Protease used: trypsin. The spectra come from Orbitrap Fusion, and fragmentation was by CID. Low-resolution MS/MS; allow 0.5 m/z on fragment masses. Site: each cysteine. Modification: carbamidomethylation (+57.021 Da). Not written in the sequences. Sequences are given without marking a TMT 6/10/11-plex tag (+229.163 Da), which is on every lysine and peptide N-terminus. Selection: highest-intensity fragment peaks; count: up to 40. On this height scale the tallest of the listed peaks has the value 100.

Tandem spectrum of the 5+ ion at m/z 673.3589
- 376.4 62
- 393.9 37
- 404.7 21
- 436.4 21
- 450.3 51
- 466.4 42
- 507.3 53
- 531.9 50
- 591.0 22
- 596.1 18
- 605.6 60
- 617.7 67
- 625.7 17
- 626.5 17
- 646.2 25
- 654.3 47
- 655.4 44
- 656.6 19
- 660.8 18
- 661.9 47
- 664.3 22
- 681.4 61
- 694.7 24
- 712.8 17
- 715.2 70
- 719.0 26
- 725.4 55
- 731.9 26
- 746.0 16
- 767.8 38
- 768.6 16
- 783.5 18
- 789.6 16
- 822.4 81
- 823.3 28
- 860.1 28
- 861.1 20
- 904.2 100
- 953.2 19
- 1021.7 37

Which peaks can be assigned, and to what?
y1	376.4
y2	507.3
y3	654.3
y4	783.5
y11++	789.6
y16+++	681.4
y17+++	719.0
y18+++	767.8
y19+++	822.4
y20+++	860.1
b2	466.4
b3	626.5
b4++	393.9
b5++	450.3
b6++	531.9
b7++	605.6
b8++	661.9
b13+++	596.1
b22+++	953.2
b10++ or y10++	746.0

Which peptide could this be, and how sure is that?
VHCCLYFIPATGHSLRPLDIEFMK
Estimated confidence: 0.99

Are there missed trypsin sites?
No, none.

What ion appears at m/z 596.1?
m/z 596.1 is b13+++: the first 13 residues (VHCCLYFIPATGH), charge 3+.